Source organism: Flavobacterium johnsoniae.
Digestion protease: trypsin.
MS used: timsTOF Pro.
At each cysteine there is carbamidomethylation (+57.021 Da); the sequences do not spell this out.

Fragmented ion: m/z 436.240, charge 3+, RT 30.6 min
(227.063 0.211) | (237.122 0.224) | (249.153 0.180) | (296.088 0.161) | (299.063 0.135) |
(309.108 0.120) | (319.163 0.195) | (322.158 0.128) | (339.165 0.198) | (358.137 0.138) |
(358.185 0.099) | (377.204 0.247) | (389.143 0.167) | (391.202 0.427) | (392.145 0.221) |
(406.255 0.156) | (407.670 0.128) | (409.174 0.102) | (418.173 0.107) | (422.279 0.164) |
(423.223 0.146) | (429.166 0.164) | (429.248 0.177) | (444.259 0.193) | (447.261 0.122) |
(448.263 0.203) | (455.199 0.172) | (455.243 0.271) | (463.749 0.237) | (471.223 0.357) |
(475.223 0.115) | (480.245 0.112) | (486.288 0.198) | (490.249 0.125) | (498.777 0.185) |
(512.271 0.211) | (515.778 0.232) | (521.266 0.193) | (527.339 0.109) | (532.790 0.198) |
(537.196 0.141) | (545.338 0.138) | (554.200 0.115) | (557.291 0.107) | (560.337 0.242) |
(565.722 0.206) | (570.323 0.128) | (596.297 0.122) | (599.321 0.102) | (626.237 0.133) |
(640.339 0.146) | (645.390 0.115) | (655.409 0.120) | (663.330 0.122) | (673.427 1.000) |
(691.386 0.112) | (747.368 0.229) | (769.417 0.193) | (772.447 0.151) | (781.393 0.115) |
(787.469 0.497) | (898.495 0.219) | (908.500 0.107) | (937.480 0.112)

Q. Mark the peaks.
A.
* 319.163 = y3
* 447.261 = y4
* 560.337 = y5
* 673.427 = y6
* 787.469 = y7
* 515.778 = y9 2+
* 391.202 = b3
* 747.368 = b6
* 429.248 = y4-H2O
* 655.409 = y6-H2O
* 898.495 = y8-H2O
* 358.137 = int. NEN
* 471.223 = int. INEN

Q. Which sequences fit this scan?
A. YINENLIKGDK [99%]

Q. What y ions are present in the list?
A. y3, y4, y5, y6, y7 and y9.

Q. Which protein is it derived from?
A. Aminopeptidase N (SAMN05444388_101383, A0A1M5GEV9), residues 441 to 451.